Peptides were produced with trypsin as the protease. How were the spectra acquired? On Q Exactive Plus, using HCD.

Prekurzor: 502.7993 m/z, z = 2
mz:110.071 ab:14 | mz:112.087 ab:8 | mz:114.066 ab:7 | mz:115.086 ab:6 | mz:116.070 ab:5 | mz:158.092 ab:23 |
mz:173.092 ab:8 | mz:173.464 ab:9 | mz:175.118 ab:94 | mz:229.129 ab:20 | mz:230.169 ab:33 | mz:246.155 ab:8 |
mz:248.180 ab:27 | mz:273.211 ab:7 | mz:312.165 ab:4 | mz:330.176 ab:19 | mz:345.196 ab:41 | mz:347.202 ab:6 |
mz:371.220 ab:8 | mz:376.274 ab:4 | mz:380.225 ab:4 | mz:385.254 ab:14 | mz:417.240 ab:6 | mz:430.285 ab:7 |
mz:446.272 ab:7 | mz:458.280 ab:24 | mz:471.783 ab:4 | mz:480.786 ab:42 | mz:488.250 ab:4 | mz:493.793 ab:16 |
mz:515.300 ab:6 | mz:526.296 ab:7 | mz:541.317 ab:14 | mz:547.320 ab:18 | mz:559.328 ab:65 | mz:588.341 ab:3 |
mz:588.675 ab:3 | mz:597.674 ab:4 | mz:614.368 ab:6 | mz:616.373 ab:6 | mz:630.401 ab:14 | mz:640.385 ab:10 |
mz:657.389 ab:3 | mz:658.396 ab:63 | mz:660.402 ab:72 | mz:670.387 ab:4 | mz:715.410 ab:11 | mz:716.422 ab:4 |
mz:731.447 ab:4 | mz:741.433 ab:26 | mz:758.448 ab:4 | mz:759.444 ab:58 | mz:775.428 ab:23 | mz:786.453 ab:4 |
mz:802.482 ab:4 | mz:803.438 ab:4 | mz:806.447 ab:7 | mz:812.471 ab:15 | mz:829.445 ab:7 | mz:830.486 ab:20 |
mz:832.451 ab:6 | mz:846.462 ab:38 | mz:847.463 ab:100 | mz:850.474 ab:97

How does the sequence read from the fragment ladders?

Converting the precursor at m/z 502.7993 (2+) to neutral mass gives 1003.584 Da.

We read the y series from the C-terminus, starting from water plus a proton (19.018):
y1 175.118: +156.100 = R
y2 246.155: +71.037 = A
y3 347.202: +101.047 = T
y4 446.272: +99.070 = V
y5 547.320: +101.048 = T
y6 660.402: +113.082 = L/I
Gap between the last y ion and the whole peptide (MH+): 344.19 = D with the terminal +229.16

b series, read from the N-terminus, beginning at a proton (1.007):
b1 345.196: +344.189 = D with the terminal +229.16
b2 458.280: +113.084 = L/I
b3 559.328: +101.048 = T
b4 658.396: +99.068 = V
b5 759.444: +101.048 = T
b6 830.486: +71.042 = A
Mass difference, last b ion to MH+ minus H2O: 156.09 = R

Peptide matched to the spectrum: (+229.16)-DITVTAR, computed mass 1003.586 Da. The steps do not tell L from I, so the letters chosen there are not shown by the ladders.

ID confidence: almost certain
Peak annotations: immonium R-NH3 = 112.087; y1-NH3 = 158.092; int. TA = 173.092; y1 = 175.118; y2-NH3 = 229.129; intact tag = 230.169; y2 = 246.155; y3-NH3 = 330.176; b1 = 345.196; y3 = 347.202; a2 = 430.285; y4 = 446.272; b2 = 458.280; parent-H2O^2+ = 493.793; b3-H2O = 541.317; y5 = 547.320; b3 = 559.328; a4 = 630.401; b4-H2O = 640.385; b4 = 658.396; y6 = 660.402; a5 = 731.447; b5-H2O = 741.433; b5 = 759.444; a6 = 802.482; b6-H2O = 812.471; b6 = 830.486